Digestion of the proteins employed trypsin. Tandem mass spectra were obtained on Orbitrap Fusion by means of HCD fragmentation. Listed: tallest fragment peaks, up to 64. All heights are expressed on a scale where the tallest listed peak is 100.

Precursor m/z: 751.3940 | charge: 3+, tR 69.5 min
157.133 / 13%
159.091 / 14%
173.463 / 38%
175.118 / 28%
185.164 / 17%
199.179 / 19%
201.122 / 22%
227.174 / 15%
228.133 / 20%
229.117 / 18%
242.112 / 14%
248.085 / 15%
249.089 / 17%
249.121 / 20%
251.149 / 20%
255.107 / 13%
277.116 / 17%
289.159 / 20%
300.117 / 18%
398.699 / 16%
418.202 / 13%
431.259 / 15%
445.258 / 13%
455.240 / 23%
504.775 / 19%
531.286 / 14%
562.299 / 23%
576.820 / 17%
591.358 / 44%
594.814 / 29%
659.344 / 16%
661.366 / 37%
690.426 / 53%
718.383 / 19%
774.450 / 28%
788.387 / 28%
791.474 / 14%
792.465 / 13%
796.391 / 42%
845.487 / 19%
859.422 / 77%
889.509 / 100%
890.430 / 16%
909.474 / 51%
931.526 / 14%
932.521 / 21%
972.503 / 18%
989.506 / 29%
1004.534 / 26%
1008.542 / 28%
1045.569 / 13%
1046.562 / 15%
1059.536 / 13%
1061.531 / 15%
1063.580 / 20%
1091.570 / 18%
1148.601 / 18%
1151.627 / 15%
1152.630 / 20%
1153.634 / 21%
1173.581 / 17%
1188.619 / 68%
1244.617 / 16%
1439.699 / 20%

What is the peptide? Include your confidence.
RPEVDAQLVANSIAEQLENR
How sure: 0.99

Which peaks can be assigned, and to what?
175.118 → y1+
289.159 → y2+
398.699 → b7++
418.202 → y3+
455.240 → b8++
504.775 → b9++
531.286 → y4+
659.344 → y5+
788.387 → y6+
796.391 → b7+
859.422 → y7+
909.474 → b8+
972.503 → y8+
1008.542 → b9+
1059.536 → y9+
1173.581 → y10+
1244.617 → y11+

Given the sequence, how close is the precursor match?
Theory gives m/z 751.3925; the error is then +2.0 ppm.

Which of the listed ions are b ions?
b7, b8 and b9.